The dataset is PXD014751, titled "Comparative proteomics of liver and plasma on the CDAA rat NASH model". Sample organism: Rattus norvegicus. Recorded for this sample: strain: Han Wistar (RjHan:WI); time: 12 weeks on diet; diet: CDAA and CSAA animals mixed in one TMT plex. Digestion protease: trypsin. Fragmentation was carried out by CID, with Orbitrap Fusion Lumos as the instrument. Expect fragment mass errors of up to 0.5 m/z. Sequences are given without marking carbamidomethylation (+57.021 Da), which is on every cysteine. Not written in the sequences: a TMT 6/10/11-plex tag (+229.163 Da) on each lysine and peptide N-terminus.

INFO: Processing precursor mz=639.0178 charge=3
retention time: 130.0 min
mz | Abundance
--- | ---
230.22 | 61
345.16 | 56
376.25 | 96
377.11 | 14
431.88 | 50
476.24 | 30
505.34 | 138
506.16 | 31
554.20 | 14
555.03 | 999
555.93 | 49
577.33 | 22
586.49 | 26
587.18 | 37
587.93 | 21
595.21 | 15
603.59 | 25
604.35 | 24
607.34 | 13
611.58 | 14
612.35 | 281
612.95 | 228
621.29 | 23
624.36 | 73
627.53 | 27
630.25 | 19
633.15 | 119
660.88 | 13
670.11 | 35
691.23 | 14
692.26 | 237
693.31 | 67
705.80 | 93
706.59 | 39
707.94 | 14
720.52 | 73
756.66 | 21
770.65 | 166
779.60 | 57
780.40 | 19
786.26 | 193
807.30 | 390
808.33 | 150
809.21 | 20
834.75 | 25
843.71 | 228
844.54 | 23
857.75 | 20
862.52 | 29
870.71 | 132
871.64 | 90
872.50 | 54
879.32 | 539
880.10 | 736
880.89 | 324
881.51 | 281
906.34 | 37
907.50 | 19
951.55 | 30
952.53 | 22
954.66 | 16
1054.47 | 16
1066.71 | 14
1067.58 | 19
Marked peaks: 376.25 y1+ +K; 505.34 y2+ +E; 862.52 y3+ +K; 431.88 y3++; 555.03 y5++ +VF; 612.35 y6++ +D; 670.11 y7++ +D; 720.52 y8++ +T; 786.26 y9++ +M; 345.16 b1+ +D; 476.24 b2+ +M; 577.33 b3+ +T; 692.26 b4+ +D; 807.30 b5+ +D; 906.34 b6+ +V; 705.80 b8++ +FK; 770.65 b9++ +E; 633.15 prec-H2O+++; 377.11 y1+ M+1; 506.16 y2+ M+1; 693.31 b4+ M+1; 808.33 b5+ M+1; 907.50 b6+ M+1
Proposed peptide: DMTDDVFKEK
P(correct): 0.99
Could also be: nothing close
Formula: C76[13C]12H142N15[15N]3O26S
Intensity explained: 49%
Backbone bonds with an ion: 9 of 9
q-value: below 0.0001
From protein: Formimidoyltransferase-cyclodeaminase (Ftcd, O88618)
Protein positions: 504-513
Organism: Rattus norvegicus